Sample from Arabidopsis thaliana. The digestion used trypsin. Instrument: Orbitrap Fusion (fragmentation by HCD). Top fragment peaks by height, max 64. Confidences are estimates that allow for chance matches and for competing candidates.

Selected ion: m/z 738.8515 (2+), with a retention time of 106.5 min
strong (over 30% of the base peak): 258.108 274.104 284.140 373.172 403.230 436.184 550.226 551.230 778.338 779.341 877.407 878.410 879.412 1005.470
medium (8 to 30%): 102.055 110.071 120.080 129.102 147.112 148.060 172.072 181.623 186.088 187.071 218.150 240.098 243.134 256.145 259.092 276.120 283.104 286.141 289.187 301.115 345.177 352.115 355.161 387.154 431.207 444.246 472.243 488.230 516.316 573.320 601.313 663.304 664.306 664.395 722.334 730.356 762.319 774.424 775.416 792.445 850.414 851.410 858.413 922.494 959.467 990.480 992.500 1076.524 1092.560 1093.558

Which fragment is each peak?
102.055 imm(E) | 120.080 imm(F) | 148.060 y1 | 258.108 y2-H2O | 259.092 y2-NH3 | 276.120 y2 | 345.177 a4 | 355.161 b4-H2O | 373.172 b4 | 387.154 y3-H2O | 444.246 a5 | 472.243 b5 | 722.334 y6 | 959.467 b9 | 1005.470 y8

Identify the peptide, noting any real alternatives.
VSGEVPWFGIEQE [secure, 99%]